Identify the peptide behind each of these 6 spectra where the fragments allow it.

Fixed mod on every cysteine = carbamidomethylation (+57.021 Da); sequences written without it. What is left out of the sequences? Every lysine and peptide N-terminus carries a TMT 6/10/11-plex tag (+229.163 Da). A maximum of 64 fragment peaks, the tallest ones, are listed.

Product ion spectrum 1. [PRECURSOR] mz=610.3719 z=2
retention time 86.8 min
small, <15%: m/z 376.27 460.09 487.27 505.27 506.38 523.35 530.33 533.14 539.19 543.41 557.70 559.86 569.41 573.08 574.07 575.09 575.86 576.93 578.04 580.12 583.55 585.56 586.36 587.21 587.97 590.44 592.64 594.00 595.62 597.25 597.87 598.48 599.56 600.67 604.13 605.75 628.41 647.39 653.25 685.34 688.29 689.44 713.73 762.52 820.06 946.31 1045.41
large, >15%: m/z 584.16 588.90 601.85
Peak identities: no ion series assigned
Rank 1: not identified
Observed mass: 1218.729 Da

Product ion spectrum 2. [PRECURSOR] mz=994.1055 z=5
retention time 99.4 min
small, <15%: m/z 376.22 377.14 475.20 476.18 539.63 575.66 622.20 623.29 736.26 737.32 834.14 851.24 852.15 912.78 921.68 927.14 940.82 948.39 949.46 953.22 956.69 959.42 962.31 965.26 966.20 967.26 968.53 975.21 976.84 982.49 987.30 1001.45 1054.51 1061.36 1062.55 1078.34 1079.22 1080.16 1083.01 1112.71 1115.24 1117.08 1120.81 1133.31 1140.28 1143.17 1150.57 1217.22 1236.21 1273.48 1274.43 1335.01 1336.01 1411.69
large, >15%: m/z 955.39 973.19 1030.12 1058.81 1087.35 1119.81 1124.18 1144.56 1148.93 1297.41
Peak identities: no ion series assigned
Rank 1: not identified
Observed mass: 4965.491 Da

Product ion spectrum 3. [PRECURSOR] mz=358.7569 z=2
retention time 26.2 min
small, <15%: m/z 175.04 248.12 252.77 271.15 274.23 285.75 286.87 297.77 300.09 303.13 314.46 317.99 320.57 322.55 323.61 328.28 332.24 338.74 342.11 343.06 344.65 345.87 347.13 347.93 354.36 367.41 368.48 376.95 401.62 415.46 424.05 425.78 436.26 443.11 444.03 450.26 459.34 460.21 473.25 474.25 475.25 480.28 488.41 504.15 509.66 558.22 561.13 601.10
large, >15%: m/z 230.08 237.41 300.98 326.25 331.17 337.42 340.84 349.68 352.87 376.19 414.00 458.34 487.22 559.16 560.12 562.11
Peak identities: no ion series assigned
Rank 1: no reliable match
Observed mass: 715.499 Da

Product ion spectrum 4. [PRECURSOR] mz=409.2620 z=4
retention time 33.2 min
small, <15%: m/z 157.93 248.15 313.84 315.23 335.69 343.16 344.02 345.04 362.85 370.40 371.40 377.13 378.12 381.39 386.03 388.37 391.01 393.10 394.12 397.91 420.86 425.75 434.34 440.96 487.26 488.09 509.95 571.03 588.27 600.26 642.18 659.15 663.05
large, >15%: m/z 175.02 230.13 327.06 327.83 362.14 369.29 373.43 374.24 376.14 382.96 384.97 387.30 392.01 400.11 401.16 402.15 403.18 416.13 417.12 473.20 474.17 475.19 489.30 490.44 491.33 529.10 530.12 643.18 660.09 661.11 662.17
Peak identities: no ion series assigned
Rank 1: not identified
Observed mass: 1633.019 Da

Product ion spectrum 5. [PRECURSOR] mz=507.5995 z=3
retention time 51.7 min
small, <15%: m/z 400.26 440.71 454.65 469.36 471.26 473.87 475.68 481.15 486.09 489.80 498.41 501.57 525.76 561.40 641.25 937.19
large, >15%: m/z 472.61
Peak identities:
400.26 y3
440.71 b6^2
469.36 b7^2
471.26 y4
501.57 p-H2O^3
525.76 b8^2
561.40 b9^2
641.25 y6
Rank 1: TEGYEAGLAPQR
Match confidence: 0.90
Matched intensity: 23%
Taxon: Mus musculus
Observed mass: 1519.777 Da

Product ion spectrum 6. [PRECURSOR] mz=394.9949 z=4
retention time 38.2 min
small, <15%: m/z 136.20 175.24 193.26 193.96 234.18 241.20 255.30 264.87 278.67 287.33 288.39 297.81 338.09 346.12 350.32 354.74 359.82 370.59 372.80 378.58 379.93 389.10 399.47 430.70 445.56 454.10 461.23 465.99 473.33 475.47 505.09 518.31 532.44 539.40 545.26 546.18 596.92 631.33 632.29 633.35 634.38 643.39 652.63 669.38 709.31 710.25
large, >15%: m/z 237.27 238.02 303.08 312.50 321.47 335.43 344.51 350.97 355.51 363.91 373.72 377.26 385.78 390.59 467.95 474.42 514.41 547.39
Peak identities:
175.24 y1
193.26 y3^2
312.50 b4^3
350.97 b2^2
355.51 b5^3
399.47 b3^2
467.95 b4^2
514.41 y4
532.44 b5^2
596.92 b6^2
643.39 y5
Rank 1: LKPHEEPLR
Match confidence: 0.80
Other candidates: another sequence or form 0.20
Observed mass: 1575.950 Da

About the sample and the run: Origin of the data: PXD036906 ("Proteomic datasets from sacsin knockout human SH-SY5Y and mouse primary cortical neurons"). The sample analysed here came from Mus musculus. The proteins were cleaved with trypsin. Fragment ions were generated by CID. Fragment tolerance: 0.5 m/z.